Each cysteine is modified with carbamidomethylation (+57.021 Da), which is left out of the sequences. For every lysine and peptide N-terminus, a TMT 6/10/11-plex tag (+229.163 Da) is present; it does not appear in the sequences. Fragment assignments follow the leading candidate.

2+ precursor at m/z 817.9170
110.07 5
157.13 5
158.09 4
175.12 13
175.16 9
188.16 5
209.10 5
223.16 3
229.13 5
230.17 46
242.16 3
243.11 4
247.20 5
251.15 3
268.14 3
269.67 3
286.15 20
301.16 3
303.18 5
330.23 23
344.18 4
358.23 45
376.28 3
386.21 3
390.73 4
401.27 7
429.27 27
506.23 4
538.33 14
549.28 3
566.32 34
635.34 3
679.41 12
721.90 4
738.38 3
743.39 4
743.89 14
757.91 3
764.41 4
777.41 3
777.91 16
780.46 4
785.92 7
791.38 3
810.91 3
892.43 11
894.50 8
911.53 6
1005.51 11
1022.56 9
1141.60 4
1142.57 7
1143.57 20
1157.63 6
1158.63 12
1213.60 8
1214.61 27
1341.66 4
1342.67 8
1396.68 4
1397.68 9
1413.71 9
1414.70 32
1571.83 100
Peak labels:
110.07 → imm(H)
158.09 → y1-NH3
175.12 → y1
230.17 → whole tag
286.15 → y2-NH3
303.18 → y2
330.23 → a1
358.23 → b1
386.21 → y3-CH4SO
390.73 → b5^2
401.27 → a2
429.27 → b2
538.33 → a3
549.28 → y4-CH4SO
566.32 → b3
679.41 → b4
780.46 → b5
785.92 → precursor-CH4SO^2
791.38 → y6-CH4SO
892.43 → y7-CH4SO
894.50 → b6
1005.51 → y8-CH4SO
1022.56 → b7
1142.57 → y9-CH4SO
1213.60 → y10-CH4SO
ID: QAHLTNQYM(+15.99)QR, 99%
Molecular formula: C66[13C]4H112N21[15N]O21S
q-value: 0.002
Source protein: Polyadenylate-binding protein 1 (Pabpc1, P29341)
Location: 375-385
Protein's organism: Mus musculus
Measured neutral mass: 1633.819 Da
Residues the ladder does not order: Y8-M9

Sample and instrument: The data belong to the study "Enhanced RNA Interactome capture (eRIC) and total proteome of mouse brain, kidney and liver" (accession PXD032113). The specimen is from Mus musculus. Recorded for this sample: strain: C57BL/6J; genotype: wild type. Cleavage enzyme: trypsin. The instrument in this experiment was Orbitrap Fusion Lumos.